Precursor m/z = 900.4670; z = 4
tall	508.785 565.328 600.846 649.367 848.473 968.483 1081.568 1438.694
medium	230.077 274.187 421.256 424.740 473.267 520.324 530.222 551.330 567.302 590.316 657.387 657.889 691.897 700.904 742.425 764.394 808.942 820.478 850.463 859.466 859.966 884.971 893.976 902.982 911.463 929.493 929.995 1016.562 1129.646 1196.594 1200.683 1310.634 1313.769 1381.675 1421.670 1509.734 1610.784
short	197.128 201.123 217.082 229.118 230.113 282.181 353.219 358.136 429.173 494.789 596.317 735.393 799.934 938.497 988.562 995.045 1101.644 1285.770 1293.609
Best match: SSVHRPALPAIALSTDTSALTAGANDLGFDEVFVR
Confidence in the match: near certain
Close rivals: none in contention
Modifications: none; Elemental formula: C158H252N44O52; Matched intensity: 94%; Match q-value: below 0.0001; Taxon: Chlorobaculum tepidum; Precursor neutral mass: 3597.839 Da; Order not shown by the fragments: S1-R5, P6-A7, T15-D16, V34-R35
Fragment assignments: 274.187 [y2], 421.256 [y3], 520.324 [y4], 649.367 [y5], 764.394 [y6], 911.463 [y7], 968.483 [y8], 1081.568 [y9], 1196.594 [y10], 1310.634 [y11], 1381.675 [y12], 1438.694 [y13], 1509.734 [y14], 1610.784 [y15], 567.302 [b5], 735.393 [b7], 848.473 [b8], 424.740 [b8²⁺], 473.267 [b9²⁺], 1016.562 [b10], 508.785 [b10²⁺], 1129.646 [b11], 565.328 [b11²⁺], 1200.683 [b12], 600.846 [b12²⁺], 1313.769 [b13], 657.387 [b13²⁺], 700.904 [b14²⁺], 808.942 [b16²⁺], 859.466 [b17²⁺], 902.982 [b18²⁺], 938.497 [b19²⁺], 995.045 [b20²⁺], 1293.609 [y11-NH3], 1421.670 [y13-NH3], 691.897 [b14-H2O²⁺], 742.425 [b15-H2O²⁺], 799.934 [b16-H2O²⁺], 850.463 [b17-H2O²⁺], 893.976 [b18-H2O²⁺], 929.493 [b19-H2O²⁺], 929.995 [b19-NH3²⁺], 820.478 [a8], 988.562 [a10], 1285.770 [a13], 201.123 [internal LS], 217.082 [internal TD], 229.118 [internal DL], 230.077 [internal ND], 230.113 [internal TAG], 282.181 [internal PAL], 353.219 [internal ALPA], 358.136 [internal GAND], 657.889 [b13²⁺ M+1], 859.966 [b17²⁺ M+1]

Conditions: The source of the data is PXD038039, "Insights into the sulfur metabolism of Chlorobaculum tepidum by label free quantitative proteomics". Organism: Chlorobaculum tepidum TLS. Sample conditions: material: whole cell lysate; time: 20 hours post incubation. Proteins were subjected to digestion with trypsin. Fragmentation was done with HCD.